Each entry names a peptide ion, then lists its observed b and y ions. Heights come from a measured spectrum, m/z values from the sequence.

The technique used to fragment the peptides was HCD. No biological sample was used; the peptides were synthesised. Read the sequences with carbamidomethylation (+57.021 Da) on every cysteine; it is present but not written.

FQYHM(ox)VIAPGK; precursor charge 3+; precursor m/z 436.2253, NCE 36
  147.113/247 <y1+>
  204.134/334 <y2+>
  276.134/90 <b2+>
  288.632/10 <b4++>
  301.187/1000 <y3+>
  362.150/10 <b5++>
  372.224/258 <y4+>
  434.739/49 <y8++>
  485.308/52 <y5+>
  576.257/59 <b4+>
  584.377/54 <y6+>
  723.292/42 <b5+>
  822.360/19 <b6+>

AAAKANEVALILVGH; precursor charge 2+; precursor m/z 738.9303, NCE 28
  143.081/80 <b2+>
  156.077/862 <y1+>
  213.098/1000 <y2+>
  214.119/52 <b3+>
  312.167/403 <y3+>
  342.214/141 <b4+>
  378.206/13 <b8++>
  413.251/263 <b5+>
  413.725/63 <b9++>
  425.251/408 <y4+>
  470.267/159 <b10++>
  526.809/184 <b11++>
  527.294/140 <b6+>
  538.335/128 <y5+>
  583.351/66 <b12++>
  632.375/275 <y12++>
  632.885/129 <b13++>
  651.419/102 <y6+>
  656.336/95 <b7+>
  661.396/8 <b14++>
  667.893/269 <y13++>
  703.412/55 <y14++>
  722.456/181 <y7+>
  755.405/130 <b8+>
  821.524/139 <y8+>
  826.442/132 <b9+>
  939.526/232 <b10+>
  950.567/76 <y9+>
  1052.610/280 <b11+>
  1064.610/233 <y10+>
  1135.647/341 <y11+>
  1165.694/188 <b12+>
  1263.742/26 <y12+>
  1264.762/209 <b13+>
  1321.784/185 <b14+>
  1334.779/9 <y13+>

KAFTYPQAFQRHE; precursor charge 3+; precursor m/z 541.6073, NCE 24
  148.060/89 <y1+>
  200.139/90 <b2+>
  285.119/37 <y2+>
  347.208/34 <b3+>
  354.689/47 <b6++>
  358.677/110 <y5++>
  394.196/89 <y6++>
  418.719/98 <b7++>
  441.220/70 <y3+>
  448.255/36 <b4+>
  454.237/77 <b8++>
  458.225/12 <y7++>
  506.752/431 <y8++>
  569.279/192 <y4+>
  588.283/139 <y9++>
  611.319/255 <b5+>
  638.807/189 <y10++>
  669.851/20 <b11++>
  708.372/41 <b6+>
  712.341/667 <y11++>
  716.347/226 <y5+>
  738.381/108 <b12++>
  747.860/1000 <y12++>
  787.385/230 <y6+>
  836.430/76 <b7+>
  907.467/69 <b8+>
  915.443/36 <y7+>
  1012.496/103 <y8+>
  1054.536/9 <b9+>

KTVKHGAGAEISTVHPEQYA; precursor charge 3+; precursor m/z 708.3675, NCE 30
  230.150/28 <b2+>
  253.118/501 <y2+>
  329.218/51 <b3+>
  361.719/59 <b7++>
  381.177/59 <y3+>
  390.230/49 <b8++>
  425.748/282 <b9++>
  457.313/113 <b4+>
  490.270/1000 <b10++>
  546.812/495 <b11++>
  590.328/127 <b12++>
  607.272/366 <y5+>
  640.852/73 <b13++>
  690.386/100 <b14++>
  744.331/113 <y6+>
  758.915/361 <b15++>
  807.442/23 <b16++>
  833.895/38 <y16++>
  843.400/43 <y7+>
  850.489/89 <b9+>
  871.963/259 <b17++>
  897.942/34 <y17++>
  935.992/686 <b18++>
  944.447/116 <y8+>
  947.476/34 <y18++>
  979.532/217 <b10+>
  998.000/88 <y19++>
  1017.524/97 <b19++>
  1031.479/372 <y9+>
  1092.616/26 <b11+>
  1144.563/102 <y10+>
  1273.606/39 <y11+>
  1379.764/31 <b14+>
  1401.664/17 <y13+>

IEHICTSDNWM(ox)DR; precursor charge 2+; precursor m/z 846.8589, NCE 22
  175.119/68 <y1+>
  243.134/20 <b2+>
  380.193/364 <b3+>
  437.181/38 <y3+>
  493.277/301 <b4+>
  623.261/33 <y4+>
  653.308/131 <b5+>
  725.796/1000 <y11++>
  737.304/124 <y5+>
  754.355/72 <b6+>
  790.317/107 <y12++>
  841.387/27 <b7+>
  852.331/65 <y6+>
  939.362/106 <y7+>
  956.414/98 <b8+>
  1040.410/143 <y8+>
  1070.457/31 <b9+>
  1200.441/487 <y9+>
  1256.536/18 <b10+>
  1313.525/210 <y10+>
  1518.599/47 <b12+>

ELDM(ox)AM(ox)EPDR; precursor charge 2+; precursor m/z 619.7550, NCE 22
  175.119/255 <y1+>
  243.134/112 <b2+>
  387.199/1000 <y3+>
  441.178/134 <y7++>
  498.692/623 <y8++>
  516.241/684 <y4+>
  555.234/162 <y9++>
  576.233/79 <b5+>
  663.277/462 <y5+>
  734.314/528 <y6+>
  852.311/110 <b7+>
  996.376/360 <y8+>

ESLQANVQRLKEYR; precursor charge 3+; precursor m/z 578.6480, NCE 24
  175.119/12 <y1+>
  217.082/126 <b2+>
  330.166/33 <b3+>
  338.182/182 <y2+>
  432.756/43 <y6++>
  458.225/38 <b4+>
  467.225/41 <y3+>
  496.785/89 <y7++>
  513.770/8 <b9++>
  529.262/23 <b5+>
  546.320/109 <y8++>
  570.312/14 <b10++>
  595.320/42 <y4+>
  603.341/424 <y9++>
  634.359/19 <b11++>
  638.860/1000 <y10++>
  698.881/104 <b12++>
  702.889/796 <y11++>
  742.373/10 <b7+>
  759.431/359 <y12++>
  780.412/7 <b13++>
  802.947/110 <y13++>

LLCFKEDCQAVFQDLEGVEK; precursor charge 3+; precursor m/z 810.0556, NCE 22
  147.113/63 <y1+>
  227.175/191 <b2+>
  387.206/129 <b3+>
  432.245/173 <y4+>
  459.232/68 <y8++>
  532.767/359 <y9++>
  534.274/60 <b4+>
  561.288/86 <y5+>
  582.301/125 <y10++>
  597.768/325 <b9++>
  633.286/1000 <b10++>
  682.820/417 <b11++>
  756.355/134 <b12++>
  789.399/419 <y7+>
  791.412/72 <b6+>
  877.897/45 <b14++>
  917.457/407 <y8+>
  947.946/38 <y16++>
  998.961/35 <b16++>
  1021.480/83 <y17++>
  1064.526/873 <y9+>
  1101.496/285 <y18++>
  1158.038/37 <y19++>
  1163.594/233 <y10+>
  1234.631/71 <y11+>
  1265.565/124 <b10+>
  1364.634/129 <b11+>

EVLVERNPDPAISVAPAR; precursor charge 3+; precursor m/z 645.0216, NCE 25
  175.119/68 <y1+>
  229.118/281 <b2+>
  342.202/171 <b3+>
  343.209/190 <y3+>
  357.219/64 <y7++>
  414.246/386 <y4+>
  441.264/582 <y9++>
  441.271/582 <b4+>
  513.314/308 <y5+>
  526.772/105 <b9++>
  547.304/40 <y11++>
  575.299/138 <b10++>
  600.346/1000 <y6+>
  604.325/30 <y12++>
  610.817/190 <b11++>
  667.359/104 <b12++>
  710.875/78 <b13++>
  713.430/383 <y7+>
  746.897/303 <y14++>
  784.468/92 <y8+>
  796.431/427 <y15++>
  840.457/126 <b7+>
  852.973/596 <y16++>
  881.520/509 <y9+>
  1052.537/367 <b9+>
  1220.627/107 <b11+>

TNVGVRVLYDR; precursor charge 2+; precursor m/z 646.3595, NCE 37
  175.119/1000 <y1+>
  216.098/677 <b2+>
  290.146/46 <y2+>
  314.182/7 <b6++>
  315.166/51 <b3+>
  363.716/4 <b7++>
  372.188/58 <b4+>
  411.235/13 <y6++>
  453.209/56 <y3+>
  460.769/14 <y7++>
  471.256/16 <b5+>
  489.280/31 <y8++>
  538.814/52 <y9++>
  566.293/104 <y4+>
  595.836/54 <y10++>
  627.357/63 <b6+>
  665.362/136 <y5+>
  726.426/24 <b7+>
  821.463/12 <y6+>
  839.510/45 <b8+>
  920.531/7 <y7+>
  977.553/3 <y8+>
  1002.573/32 <b9+>
  1117.600/259 <b10+>

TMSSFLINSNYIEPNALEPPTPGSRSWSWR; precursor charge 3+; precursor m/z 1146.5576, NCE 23
  175.119/55 <y1+>
  233.095/96 <b2+>
  554.228/60 <b5+>
  559.778/173 <y9++>
  658.828/37 <y11++>
  667.312/75 <b6+>
  707.355/1000 <y12++>
  771.876/95 <y13++>
  780.396/60 <b7+>
  828.418/37 <y14++>
  863.937/85 <y15++>
  969.484/309 <y17++>
  1034.006/182 <y18++>
  1090.548/125 <y19++>
  1095.514/32 <b10+>
  1172.079/87 <y20++>
  1229.101/87 <y21++>
  1272.617/139 <y22++>
  1329.638/224 <y23++>
  1386.180/124 <y24++>
  1413.702/49 <y12+>
  1442.722/47 <y25++>
  1500.704/23 <b13+>

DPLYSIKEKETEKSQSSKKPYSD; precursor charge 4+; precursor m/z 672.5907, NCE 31
  134.045/68 <y1+>
  213.087/286 <b2+>
  221.077/40 <y2+>
  326.171/294 <b3+>
  481.193/62 <y4+>
  563.772/53 <y10++>
  627.820/75 <y11++>
  667.004/225 <y17+++>
  704.699/155 <y18+++>
  733.709/519 <y19+++>
  788.064/1000 <y20+++>
  807.386/72 <y14++>
  825.759/456 <y21+++>
  911.447/104 <y8+>
  935.955/80 <y16++>